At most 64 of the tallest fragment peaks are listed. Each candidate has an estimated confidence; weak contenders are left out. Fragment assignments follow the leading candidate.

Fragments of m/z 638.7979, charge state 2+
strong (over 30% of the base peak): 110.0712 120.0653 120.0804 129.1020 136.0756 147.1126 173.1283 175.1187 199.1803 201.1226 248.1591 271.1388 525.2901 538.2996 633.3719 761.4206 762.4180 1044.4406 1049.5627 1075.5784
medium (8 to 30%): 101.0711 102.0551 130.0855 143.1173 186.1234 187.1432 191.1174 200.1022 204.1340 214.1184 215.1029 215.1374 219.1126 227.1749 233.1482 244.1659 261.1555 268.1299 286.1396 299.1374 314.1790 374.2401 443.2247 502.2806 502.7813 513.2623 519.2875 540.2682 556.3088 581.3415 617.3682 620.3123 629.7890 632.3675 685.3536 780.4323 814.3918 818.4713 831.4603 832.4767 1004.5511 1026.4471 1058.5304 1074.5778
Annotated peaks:
ion	m/z
y1	120.0653
y2	233.1482
b2	314.1790
b3	443.2247
b4	556.3088
b5	685.3536
b6	814.3918
b8	1044.4406
y1-H2O	102.0551
y2-H2O	215.1374
b4-H2O	538.2996
b8-H2O	1026.4471
p-H2O^2	629.7890
Ranking:
#1 AK(gg)ELEEDDLT [confident, 99%]
PTMs: a diglycine remnant of ubiquitin on K2
Calculated mass: 1275.5830 Da
Mass error: -1.4 ppm
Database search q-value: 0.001

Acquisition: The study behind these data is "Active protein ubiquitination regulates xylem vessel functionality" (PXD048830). Sample from Arabidopsis thaliana. Conditions of this sample: material: seedling; treatment: dexamethasone (DEX); dose: 10 uM; time: 6 h; medium: Murashige and Skoog medium; extract: ubiquitin remnant (K-ε-GG) peptide immunoprecipitation. Cleavage enzyme: trypsin. The instrument was Q Exactive Plus, and the fragmentation method was HCD.